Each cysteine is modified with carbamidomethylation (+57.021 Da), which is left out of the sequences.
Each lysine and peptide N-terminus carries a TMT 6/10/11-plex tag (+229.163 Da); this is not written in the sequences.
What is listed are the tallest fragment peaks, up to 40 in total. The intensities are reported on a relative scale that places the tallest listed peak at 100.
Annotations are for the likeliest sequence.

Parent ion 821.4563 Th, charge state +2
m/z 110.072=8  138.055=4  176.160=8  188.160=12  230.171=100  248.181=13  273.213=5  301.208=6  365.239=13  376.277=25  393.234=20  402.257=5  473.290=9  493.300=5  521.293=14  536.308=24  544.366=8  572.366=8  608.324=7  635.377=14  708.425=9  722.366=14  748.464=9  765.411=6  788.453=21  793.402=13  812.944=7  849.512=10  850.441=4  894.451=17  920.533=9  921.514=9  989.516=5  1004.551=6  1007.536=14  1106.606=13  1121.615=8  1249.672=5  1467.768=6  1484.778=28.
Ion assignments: {"376.277": "y1", "536.308": "y2", "635.377": "y3", "748.464": "y4", "849.512": "y5", "920.533": "y6", "1121.615": "y8", "1249.672": "y9", "393.234": "b1", "521.293": "b2", "608.324": "b3", "722.366": "b4", "793.402": "b5", "894.451": "b6", "1007.536": "b7", "1106.606": "b8", "989.516": "b7-18", "365.239": "a1", "493.300": "a2", "765.411": "a5", "812.944": "parent-17^2", "230.171": "cleaved tag"}
Peptide: YQSNATLVCK
ID confidence: confident
Mods: only the fixed ones
Bond coverage: 9 of 9
Species: Homo sapiens
Precursor neutral mass: 1640.898 Da
Stretches of unproven order: none

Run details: The sample under study is from Homo sapiens. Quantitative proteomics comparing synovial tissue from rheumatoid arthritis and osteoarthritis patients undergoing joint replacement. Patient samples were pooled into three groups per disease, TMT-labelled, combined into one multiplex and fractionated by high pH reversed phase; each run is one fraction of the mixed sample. Recorded for this sample: run type: fraction series; material: synovial tissue; mixed groups: rheumatoid arthritis pools and osteoarthritis pools; extract: high pH reversed-phase peptide fraction. The proteins were cleaved with trypsin. Instrument: Q Exactive, HCD.